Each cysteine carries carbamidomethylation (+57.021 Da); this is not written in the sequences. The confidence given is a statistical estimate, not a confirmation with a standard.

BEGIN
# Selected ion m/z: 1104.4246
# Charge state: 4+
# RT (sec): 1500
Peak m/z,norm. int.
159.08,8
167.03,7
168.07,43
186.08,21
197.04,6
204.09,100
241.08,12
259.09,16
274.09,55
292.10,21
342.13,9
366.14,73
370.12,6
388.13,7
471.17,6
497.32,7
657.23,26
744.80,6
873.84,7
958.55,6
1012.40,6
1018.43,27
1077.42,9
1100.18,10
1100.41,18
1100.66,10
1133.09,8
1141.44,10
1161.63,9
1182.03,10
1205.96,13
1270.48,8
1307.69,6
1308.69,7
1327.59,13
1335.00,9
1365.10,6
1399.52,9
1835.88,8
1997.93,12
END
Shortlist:
1. SAAGSEKEEEPEDEEEEEEEEEYDEEEEEEDDDRPPK: high
Modifications: none
Chemical formula: C176H256N42O91
Calculated mass: 4413.6695 Da
Share of listed intensity explained: 20%
Backbone bonds with an ion: 10 of 36
Labelled peaks: b2+ at 159.08, y4+ at 497.32, b14++ at 744.80, b16++ at 873.84, y16++ at 1012.40, b10+ at 1018.43, precursor-NH3++++ at 1100.18, y27+++ at 1133.09, y18++ at 1141.44, y19++ at 1205.96, y20++ at 1270.48, y21++ at 1335.00, y22++ at 1399.52

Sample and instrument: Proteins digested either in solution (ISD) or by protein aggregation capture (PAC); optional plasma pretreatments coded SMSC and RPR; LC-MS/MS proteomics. The peptides result from digestion with trypsin. The data were collected using HCD fragmentation.